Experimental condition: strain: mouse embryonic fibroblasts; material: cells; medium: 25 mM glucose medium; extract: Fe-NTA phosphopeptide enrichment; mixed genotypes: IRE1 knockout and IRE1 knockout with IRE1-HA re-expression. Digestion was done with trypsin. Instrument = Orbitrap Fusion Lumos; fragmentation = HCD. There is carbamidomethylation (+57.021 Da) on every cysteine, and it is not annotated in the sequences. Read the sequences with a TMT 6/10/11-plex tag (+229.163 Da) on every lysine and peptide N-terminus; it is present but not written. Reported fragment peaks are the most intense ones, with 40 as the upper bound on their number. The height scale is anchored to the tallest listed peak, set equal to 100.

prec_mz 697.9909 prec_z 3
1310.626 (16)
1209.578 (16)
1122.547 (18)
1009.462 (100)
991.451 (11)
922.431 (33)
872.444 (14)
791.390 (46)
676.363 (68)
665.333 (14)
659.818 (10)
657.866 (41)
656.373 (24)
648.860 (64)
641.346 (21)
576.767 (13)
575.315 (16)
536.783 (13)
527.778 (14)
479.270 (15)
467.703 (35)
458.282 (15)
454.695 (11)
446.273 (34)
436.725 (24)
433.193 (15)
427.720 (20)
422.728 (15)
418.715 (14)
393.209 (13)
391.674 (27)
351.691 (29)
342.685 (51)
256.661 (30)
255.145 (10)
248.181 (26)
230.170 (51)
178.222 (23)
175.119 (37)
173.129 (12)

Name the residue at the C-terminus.
Arginine [R].

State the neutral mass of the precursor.
From (m/z − 1.00728) × 3 we get 2090.951 Da.

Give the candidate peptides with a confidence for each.
RGS(ph)GDTSISMDTEASIR - 0.99

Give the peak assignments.
y1+ = 175.119 | y4+ = 446.273 | y5+ = 575.315 | y6+ = 676.363 | y7+ = 791.390 | y8+ = 922.431 | y9+ = 1009.462 | y10+ = 1122.547 | y11+ = 1209.578 | y12+ = 1310.626 | b5++ = 391.674 | y9-H2O+ = 991.451 | b3-H3PO4++ = 256.661 | b5-H3PO4++ = 342.685 | b6-H3PO4++ = 393.209 | b6-H2O++ = 433.193 | b7-H3PO4+ = 872.444 | b7-H3PO4++ = 436.725 | b9-H3PO4++ = 536.783 | b9-H2O++ = 576.767 | b11-H3PO4++ = 659.818 | precursor-H3PO4+++ = 665.333 | cleaved tag = 230.170